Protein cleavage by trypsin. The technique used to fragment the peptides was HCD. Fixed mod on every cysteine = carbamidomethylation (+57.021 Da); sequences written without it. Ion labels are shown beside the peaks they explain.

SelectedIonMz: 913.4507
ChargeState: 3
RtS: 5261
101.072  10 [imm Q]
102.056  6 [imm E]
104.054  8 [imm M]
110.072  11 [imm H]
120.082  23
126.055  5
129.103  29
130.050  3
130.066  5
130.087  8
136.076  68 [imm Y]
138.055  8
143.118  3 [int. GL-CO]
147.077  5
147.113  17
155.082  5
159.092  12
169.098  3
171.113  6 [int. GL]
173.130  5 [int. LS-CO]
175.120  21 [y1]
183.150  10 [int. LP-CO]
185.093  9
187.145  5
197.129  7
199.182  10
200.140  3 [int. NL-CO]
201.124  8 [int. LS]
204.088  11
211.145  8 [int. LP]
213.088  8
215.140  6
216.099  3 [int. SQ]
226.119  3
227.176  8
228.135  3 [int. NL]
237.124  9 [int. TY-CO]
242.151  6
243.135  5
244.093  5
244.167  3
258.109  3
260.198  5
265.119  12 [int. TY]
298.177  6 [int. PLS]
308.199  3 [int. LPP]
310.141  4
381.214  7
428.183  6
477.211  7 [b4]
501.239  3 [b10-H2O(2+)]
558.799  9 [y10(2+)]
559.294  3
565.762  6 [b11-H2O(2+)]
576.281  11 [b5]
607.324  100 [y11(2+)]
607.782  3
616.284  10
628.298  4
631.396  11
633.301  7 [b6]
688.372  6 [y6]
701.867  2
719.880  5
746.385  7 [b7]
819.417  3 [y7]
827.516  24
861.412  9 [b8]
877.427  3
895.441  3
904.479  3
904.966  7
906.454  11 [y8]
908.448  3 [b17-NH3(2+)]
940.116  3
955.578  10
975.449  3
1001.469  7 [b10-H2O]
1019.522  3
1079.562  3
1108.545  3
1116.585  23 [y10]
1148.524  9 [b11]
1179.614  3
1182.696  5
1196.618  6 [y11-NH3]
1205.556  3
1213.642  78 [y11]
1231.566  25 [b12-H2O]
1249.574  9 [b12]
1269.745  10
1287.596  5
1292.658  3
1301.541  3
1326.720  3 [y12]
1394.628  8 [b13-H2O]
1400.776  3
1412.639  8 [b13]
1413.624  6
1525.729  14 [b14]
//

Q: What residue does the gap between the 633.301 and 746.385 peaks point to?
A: The gap equals 113.084 and corresponds to leucine or isoleucine (L/I), which has a residue mass of 113.084.

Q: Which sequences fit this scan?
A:
1. [-17.0265]-QVHEVGLDGTETYLPPLSMSQNLAR, very strong

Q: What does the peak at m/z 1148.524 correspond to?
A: At m/z 1148.524 the ion is b11, which denotes the first 11 residues (QVHEVGLDGTE), charge 1+.